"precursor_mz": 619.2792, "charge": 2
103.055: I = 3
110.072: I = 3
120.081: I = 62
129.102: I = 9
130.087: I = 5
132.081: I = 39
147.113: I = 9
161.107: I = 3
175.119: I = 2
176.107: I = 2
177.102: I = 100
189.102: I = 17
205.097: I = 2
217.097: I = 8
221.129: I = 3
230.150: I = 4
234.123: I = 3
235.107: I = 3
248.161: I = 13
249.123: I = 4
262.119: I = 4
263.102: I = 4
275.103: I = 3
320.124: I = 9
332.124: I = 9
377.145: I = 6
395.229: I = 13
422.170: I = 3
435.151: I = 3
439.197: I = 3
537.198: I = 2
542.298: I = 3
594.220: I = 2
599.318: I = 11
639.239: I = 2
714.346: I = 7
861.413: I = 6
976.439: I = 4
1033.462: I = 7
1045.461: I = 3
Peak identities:
a1	177.10
imm(F)	120.08
y2	248.16
y3	395.23
y5	599.32
y1	147.11
GDF internal	320.12
y1-H2O	129.10
y9	1033.46
y6	714.35
b3	377.15
y7	861.41
y1-NH3	130.09
b2	262.12
y8	976.44
DF internal	263.10
FT internal	249.12
y2-H2O	230.15
a2	234.12
FT-CO internal	221.13
GDFD internal	435.15
DF-CO internal	235.11
y4	542.30
b5	639.24
b1	205.10
Match: [+57.0215]-FGDFDGFFTK
Chance of being right: 85%
Elemental formula: C60H76N12O17; Intensity explained: 74%; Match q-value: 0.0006; Precursor neutral mass: 1236.544 Da

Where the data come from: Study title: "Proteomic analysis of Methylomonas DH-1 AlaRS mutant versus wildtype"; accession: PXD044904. The material is from Methylomonas sp. The study asks why a single-point mutation (L219M) in alanyl-tRNA synthetase raises lactate tolerance in the methanotroph Methylomonas sp. DH-1. Whole-cell proteomes of strains carrying wild-type AlaRS or AlaRS L219M were compared under normal growth and lactate stress. Sample conditions: strain: DH-1; material: cells; medium: nitrate mineral salts medium with 20% methane. Cleaved with trypsin. Which instrument and fragmentation? Q Exactive Plus and HCD.